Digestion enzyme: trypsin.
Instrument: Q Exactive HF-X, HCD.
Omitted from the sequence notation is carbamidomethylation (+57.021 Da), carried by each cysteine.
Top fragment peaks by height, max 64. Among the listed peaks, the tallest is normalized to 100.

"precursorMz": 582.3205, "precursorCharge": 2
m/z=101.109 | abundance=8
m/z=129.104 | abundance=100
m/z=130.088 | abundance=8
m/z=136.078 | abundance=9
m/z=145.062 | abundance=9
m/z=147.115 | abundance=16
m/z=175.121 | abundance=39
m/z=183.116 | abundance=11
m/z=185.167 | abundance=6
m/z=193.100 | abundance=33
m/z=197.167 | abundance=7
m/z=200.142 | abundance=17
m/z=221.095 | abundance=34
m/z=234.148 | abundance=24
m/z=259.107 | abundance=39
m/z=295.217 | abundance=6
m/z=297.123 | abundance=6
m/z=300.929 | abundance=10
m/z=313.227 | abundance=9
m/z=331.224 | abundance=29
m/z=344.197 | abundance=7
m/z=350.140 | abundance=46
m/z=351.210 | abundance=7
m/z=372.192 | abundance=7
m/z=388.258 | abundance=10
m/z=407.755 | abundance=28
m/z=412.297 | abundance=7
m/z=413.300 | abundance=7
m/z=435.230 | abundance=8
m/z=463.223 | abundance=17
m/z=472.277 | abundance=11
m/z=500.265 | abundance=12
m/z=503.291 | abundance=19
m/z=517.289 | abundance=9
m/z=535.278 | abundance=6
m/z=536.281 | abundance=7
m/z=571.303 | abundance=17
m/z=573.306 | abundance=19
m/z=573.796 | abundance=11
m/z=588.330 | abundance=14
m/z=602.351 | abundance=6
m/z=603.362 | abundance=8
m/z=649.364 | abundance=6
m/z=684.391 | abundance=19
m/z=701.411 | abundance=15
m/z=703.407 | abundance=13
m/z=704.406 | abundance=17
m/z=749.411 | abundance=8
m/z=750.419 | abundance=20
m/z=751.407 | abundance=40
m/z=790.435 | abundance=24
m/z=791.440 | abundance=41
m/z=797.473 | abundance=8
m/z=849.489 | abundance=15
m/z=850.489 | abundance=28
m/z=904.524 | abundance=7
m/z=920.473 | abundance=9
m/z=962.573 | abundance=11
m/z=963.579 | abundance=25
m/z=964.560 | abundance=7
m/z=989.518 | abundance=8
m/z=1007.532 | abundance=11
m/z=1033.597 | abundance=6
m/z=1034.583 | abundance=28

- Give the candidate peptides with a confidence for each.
  GYEIIAGERR
Estimated confidence: 0.99

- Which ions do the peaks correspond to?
  Imm-Y at 136.078, y1 at 175.121, a2 at 193.100, b2 at 221.095, y2 at 331.224, b3 at 350.140, y6^2 at 351.210, y7^2 at 407.755, a4 at 435.230, b4 at 463.223, y8^2 at 472.277, y4-NH3 at 500.265, y4 at 517.289, y5-NH3 at 571.303, y5 at 588.330, y6-NH3 at 684.391, y6 at 701.411, y7-NH3 at 797.473, b9 at 989.518

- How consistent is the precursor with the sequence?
  From the calculated m/z, 582.3120, an error of +14.6 ppm follows.

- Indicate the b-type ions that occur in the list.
  b2, b3, b4 and b9.

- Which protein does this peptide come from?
  ParB/RepB/Spo0J family partition protein (MX635_09095, A0AAW8RDI1, Carnobacterium divergens), residues 82 to 91; the same sequence is also encoded elsewhere (other genes: 3).